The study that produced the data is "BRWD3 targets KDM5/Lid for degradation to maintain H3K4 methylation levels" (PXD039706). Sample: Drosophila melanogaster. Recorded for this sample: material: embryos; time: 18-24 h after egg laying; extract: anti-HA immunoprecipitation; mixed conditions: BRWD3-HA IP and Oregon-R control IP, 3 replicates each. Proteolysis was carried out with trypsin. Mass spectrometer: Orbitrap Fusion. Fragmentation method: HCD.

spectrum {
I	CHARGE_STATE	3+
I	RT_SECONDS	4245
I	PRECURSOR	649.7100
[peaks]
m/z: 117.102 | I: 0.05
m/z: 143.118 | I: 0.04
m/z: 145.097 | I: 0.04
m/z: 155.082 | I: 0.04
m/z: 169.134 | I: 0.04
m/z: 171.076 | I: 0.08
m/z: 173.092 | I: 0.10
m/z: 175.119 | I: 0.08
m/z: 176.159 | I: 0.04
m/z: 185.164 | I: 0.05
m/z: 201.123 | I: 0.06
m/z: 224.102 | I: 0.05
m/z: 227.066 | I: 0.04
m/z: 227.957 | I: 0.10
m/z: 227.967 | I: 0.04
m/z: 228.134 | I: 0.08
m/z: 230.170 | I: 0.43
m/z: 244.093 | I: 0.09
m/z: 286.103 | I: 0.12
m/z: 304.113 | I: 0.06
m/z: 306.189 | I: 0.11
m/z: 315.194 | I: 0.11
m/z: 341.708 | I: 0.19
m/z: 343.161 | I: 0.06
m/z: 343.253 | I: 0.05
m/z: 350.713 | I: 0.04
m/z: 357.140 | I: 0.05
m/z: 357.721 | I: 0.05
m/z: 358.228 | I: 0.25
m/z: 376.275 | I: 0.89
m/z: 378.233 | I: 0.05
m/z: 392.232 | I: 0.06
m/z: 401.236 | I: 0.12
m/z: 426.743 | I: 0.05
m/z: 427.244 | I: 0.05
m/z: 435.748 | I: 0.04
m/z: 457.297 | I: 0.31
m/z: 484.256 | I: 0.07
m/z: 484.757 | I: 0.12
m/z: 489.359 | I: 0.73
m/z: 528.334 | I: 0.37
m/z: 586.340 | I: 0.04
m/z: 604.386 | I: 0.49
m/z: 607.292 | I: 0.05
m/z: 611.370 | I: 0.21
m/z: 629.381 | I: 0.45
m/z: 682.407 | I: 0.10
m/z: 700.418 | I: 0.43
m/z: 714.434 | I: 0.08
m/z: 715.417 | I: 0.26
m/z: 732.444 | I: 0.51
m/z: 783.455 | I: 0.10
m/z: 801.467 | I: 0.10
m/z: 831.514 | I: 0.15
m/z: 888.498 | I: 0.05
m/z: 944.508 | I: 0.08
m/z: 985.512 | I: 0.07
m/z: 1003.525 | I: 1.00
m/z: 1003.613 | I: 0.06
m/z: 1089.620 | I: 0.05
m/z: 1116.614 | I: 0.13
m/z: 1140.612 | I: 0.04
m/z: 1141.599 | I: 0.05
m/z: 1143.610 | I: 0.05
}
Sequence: (tmt)-QVATATSDLVQDIK(tmt) (0.99)
Mods: a TMT 6/10/11-plex tag on the N-terminus and a TMT 6/10/11-plex tag on K14
Elemental formula: C79[13C]8H149N19[15N]2O28
Theoretical neutral mass: 1946.1090 Da
Error: -0.4 ppm
Bond coverage: 13 of 13
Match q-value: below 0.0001
Fragment assignments: 145.097 int(AT-CO), 155.082 int(AT-H2O), 173.092 int(AT), 228.134 int(VQ), 230.170 cleaved tag, 244.093 int(QD), 286.103 int(TSD-H2O), 304.113 int(TSD), 343.161 int(VQD), 357.721 y4-H2O++, 358.228 b1, 376.275 y1, 457.297 b2, 489.359 y2, 528.334 b3, 604.386 y3, 611.370 b4-H2O, 629.381 b4, 682.407 b5-H2O, 700.418 b5, 714.434 y4-H2O, 715.417 y4-NH3, 732.444 y4, 783.455 b6-H2O, 801.467 b6, 831.514 y5, 888.498 b7, 985.512 b8-H2O, 1003.525 b8, 1116.614 b9